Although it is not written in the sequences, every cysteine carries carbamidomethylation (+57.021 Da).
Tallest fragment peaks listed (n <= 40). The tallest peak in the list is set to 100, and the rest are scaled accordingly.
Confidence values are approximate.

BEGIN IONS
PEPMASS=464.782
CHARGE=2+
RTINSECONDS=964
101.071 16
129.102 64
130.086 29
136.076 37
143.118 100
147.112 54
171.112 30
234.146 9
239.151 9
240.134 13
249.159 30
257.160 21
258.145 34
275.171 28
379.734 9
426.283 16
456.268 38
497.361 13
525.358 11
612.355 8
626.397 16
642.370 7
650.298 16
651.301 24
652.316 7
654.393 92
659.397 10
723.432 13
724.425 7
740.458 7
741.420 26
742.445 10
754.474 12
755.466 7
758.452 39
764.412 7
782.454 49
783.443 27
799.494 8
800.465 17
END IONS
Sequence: GIVRVEQK 0.98
Mods: none; Chemical formula: C40H73N13O12; Matched intensity: 69%; Bonds covered: 5 of 7; From protein: Integrin alpha-6 (ITGA6, P23229); Organism: Homo sapiens; Residues the ladder does not order: G1-I2, V3-R4
Explained peaks: [(101.07, "Q immonium"), (129.10, "y(1)-H2O"), (130.09, "y(1)-NH3"), (143.12, "a(2)"), (147.11, "y(1)"), (171.11, "b(2)"), (257.16, "y(2)-H2O"), (258.15, "y(2)-NH3"), (275.17, "y(2)"), (379.73, "y(6) 2+"), (426.28, "b(4)"), (456.27, "precursor-NH3 2+"), (525.36, "b(5)"), (626.40, "a(6)"), (654.39, "b(6)"), (741.42, "y(6)-NH3"), (758.45, "y(6)"), (782.45, "b(7)")]

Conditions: The sample originates from Homo sapiens. The sample was digested using trypsin. Fragmentation was done with HCD.